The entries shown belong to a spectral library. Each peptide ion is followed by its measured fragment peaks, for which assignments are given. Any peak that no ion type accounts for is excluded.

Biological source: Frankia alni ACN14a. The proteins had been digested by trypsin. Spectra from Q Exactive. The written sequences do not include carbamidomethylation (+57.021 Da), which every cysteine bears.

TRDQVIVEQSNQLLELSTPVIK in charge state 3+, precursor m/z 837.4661
197.129 17 internal PV
199.181 13 internal LL-CO
227.175 9 internal LL
229.118 10 internal VE
240.098 14 internal EQ-H2O
242.150 11 internal QL
258.109 10 internal EQ
260.197 22 y2
298.176 9 internal TPV
310.212 12 internal PVI
330.140 13 internal QSN
456.318 93 y4
501.241 9 b4
557.367 27 y5
572.318 13 a5
600.309 40 b5
644.402 50 y6
685.403 15 a6
691.344 12 b12-NH3^2
699.853 44 b12^2
713.395 81 b6
747.882 10 b13-NH3^2
756.395 18 b13^2
757.488 54 y7
784.472 14 a7
812.464 88 b7
868.516 11 y8-H2O
886.525 85 y8
941.506 53 b8
999.610 100 y9
1069.566 34 b9
1112.697 41 y10
1156.599 20 b10
1270.640 18 b11
1398.702 15 b12
Chance of being right: 99%

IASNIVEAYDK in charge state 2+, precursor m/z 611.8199
86.097 100 Imm-L/I
129.102 12 y1-H2O
136.076 5 Imm-Y
147.113 8 y1
157.134 46 a2
185.129 41 b2
185.165 27 internal IV-CO
202.083 15 internal SN
213.160 13 internal IV
229.118 6 internal VE
262.140 12 y2
272.160 5 b3
300.155 5 internal VEA
315.166 6 internal SNI
358.209 7 a4
386.203 7 b4
425.204 12 y3
496.241 17 y4
625.284 17 y5
724.352 30 y6
837.440 9 y7
951.476 5 y8
1038.511 19 y9
1109.552 13 y10
Chance of being right: 99%

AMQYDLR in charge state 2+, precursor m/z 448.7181
84.045 11 Imm-Q-NH3
86.097 25 Imm-L/I
101.071 33 Imm-Q
104.053 18 Imm-M
136.076 30 Imm-Y
175.090 75 a2
175.118 25 y1
203.085 16 b2
260.107 5 internal MQ
271.176 5 y2-NH3
288.203 100 y2
338.674 20 y5-H2O^2
403.231 14 y3
566.294 27 y4
676.344 5 y5-H2O
677.331 13 y5-NH3
694.352 31 y5
Chance of being right: 99%

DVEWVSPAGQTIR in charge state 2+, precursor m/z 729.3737
102.055 2 Imm-E
159.092 25 Imm-W
175.119 9 y1
187.108 34 a2
215.103 35 b2
258.161 7 internal WV-CO
286.155 3 internal WV
288.134 5 internal EW-CO
298.117 6 internal EW-H2O
316.127 9 internal EW
344.145 40 b3
371.714 5 y7^2
373.186 2 internal WVS
389.250 3 y3
502.230 5 a4
512.215 3 b4-H2O
530.225 16 b4
574.332 5 y5
629.292 5 b5
645.372 3 y6
725.398 2 y7-NH3
742.421 50 y7
811.443 3 y8-H2O
812.429 4 y8-NH3
829.453 100 y8
928.521 46 y9
1114.601 15 y10
1243.648 4 y11
Chance of being right: 99%

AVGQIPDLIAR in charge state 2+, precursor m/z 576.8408
86.097 19 Imm-L/I
101.071 6 Imm-Q
143.118 47 a2
171.113 37 b2
175.119 12 y1
186.088 30 internal GQ
228.135 4 b3
246.156 5 y2
285.156 7 internal VGQ
299.172 5 internal GQI
326.171 4 internal IPD
328.198 3 a4
342.706 9 y6^2
356.193 15 b4
441.282 3 a5
469.280 4 b5
472.325 20 y4
587.358 3 y5
684.404 100 y6
797.490 20 y7
965.544 3 y9-NH3
982.570 29 y9
Chance of being right: 99%